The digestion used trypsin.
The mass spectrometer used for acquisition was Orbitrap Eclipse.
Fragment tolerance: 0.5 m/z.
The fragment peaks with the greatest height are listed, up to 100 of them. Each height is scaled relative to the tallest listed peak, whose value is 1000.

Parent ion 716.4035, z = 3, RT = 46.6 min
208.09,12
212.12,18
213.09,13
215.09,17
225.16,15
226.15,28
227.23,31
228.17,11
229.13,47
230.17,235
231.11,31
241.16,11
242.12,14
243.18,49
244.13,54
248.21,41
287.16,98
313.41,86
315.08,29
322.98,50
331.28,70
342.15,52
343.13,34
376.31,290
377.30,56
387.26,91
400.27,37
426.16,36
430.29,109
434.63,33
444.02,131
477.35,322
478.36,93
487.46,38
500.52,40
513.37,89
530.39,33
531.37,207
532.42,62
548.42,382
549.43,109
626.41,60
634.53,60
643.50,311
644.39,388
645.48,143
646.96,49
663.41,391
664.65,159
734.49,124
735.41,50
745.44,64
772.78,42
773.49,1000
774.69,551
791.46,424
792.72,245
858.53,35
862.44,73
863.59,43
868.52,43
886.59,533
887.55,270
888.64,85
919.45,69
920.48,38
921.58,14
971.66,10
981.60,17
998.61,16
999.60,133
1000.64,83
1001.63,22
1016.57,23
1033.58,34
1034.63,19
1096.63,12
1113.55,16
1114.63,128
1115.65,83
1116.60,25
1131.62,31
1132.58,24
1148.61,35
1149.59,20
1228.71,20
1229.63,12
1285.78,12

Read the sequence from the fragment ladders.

The precursor ion at m/z 716.4035 carries charge 3+, so its neutral mass is 2146.189 Da.

y-ion ladder, read starting at the C-terminus, from H2O plus a proton (19.018):
y1 376.31: +357.29 = K(+229.16)
y2 477.35: +101.04 = T
y3 548.42: +71.07 = A
y4 663.41: +114.99 = D
y5 734.49: +71.08 = A
y6 791.46: +56.97 = G
y7 862.44: +70.98 = A
y8 919.45: +57.01 = G
y9 1033.58: +114.13 = N
y10 1148.61: +115.03 = D
Between the last y ion and the whole peptide (MH+): 998.59 = a gap, left open

b ions in order from the N-terminus, measured from a proton (1.007):
b1 331.28: +330.27 = T with the terminal +229.16
b2 430.29: +99.01 = V
b3 531.37: +101.08 = T
b4 644.39: +113.02 = L/I
b5 773.49: +129.10 = E
b7 999.60: +226.11 = a gap, perhaps E + P, or L/I + L/I
b8 1114.63: +115.03 = D
b9 1228.71: +114.08 = N
b10 1285.78: +57.07 = G

Sequence with mass gaps: (tmt)-TVTLE(226.11 Da)DNGAGADATK(tmt). Mass does not tell L from I, so L stands for either.

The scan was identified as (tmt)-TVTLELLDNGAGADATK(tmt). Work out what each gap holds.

Gap 226.11 -> LL (226.168)
The peptide's calculated mass is 2146.189 Da.

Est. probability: 0.99
Matched peaks: 773.49 b5, 886.59 b6 or b16(2+), 791.46 y6, 663.41 y4, 644.39 b4, 548.42 y3, 477.35 y2, 643.50 b10(2+), 376.31 y1, 531.37 b3, 645.48 b4 isotope, 999.60 b7, 444.02 b6(2+), 1114.63 b8, 734.49 y5, 549.43 y3 isotope, 430.29 b2, 478.36 y2 isotope, 387.26 b5(2+) or y6-18(2+), 513.37 b3-18, 1000.64 b7 isotope, 1115.65 b8 isotope, 862.44 y7, 331.28 b1, 919.45 y8, 532.42 b3 isotope, 626.41 b4-18, 377.30 y1 isotope, 735.41 y5 isotope, 868.52 b6-18, 863.59 y7 isotope, 920.48 y8 isotope, 858.53 a6, 1148.61 y10, 1033.58 y9, 530.39 y3-18, 1016.57 y9-17, 1149.59 y10 isotope, 1228.71 b9, 1034.63 y9 isotope, 1229.63 b9 isotope, 1285.78 b10